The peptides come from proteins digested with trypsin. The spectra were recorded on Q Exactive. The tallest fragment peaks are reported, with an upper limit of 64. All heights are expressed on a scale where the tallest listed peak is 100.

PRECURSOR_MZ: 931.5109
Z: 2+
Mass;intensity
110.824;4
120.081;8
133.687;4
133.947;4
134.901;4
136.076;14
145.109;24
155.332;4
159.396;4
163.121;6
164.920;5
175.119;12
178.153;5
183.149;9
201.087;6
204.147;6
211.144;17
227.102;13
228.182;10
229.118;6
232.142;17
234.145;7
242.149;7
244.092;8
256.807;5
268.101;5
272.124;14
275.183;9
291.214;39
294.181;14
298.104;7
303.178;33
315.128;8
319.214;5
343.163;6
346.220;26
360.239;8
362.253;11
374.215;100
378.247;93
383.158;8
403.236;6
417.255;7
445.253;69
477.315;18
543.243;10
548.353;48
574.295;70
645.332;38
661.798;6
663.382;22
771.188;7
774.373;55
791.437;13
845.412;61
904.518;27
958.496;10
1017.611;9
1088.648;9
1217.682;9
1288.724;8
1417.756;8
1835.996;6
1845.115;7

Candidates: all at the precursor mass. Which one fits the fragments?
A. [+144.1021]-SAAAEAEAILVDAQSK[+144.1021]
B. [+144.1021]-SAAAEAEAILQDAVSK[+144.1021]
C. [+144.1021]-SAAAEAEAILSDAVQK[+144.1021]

B, [+144.1021]-SAAAEAEAILQDAVSK[+144.1021].

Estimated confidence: near certain
Ion assignments: 291.214 = y1, 378.247 = y2, 477.315 = y3, 548.353 = y4, 663.382 = y5, 791.437 = y6, 904.518 = y7, 1017.611 = y8, 1088.648 = y9, 1217.682 = y10, 1288.724 = y11, 1417.756 = y12, 232.142 = b1, 303.178 = b2, 374.215 = b3, 445.253 = b4, 574.295 = b5, 645.332 = b6, 774.373 = b7, 845.412 = b8, 958.496 = b9, 360.239 = y2-H2O, 204.147 = a1, 275.183 = a2, 346.220 = a3, 417.255 = a4, 201.087 = internal AE, 242.149 = internal LQ, 244.092 = internal QD, 272.124 = internal AAE, 315.128 = internal QDA, 343.163 = internal AAAE, 145.109 = tag ion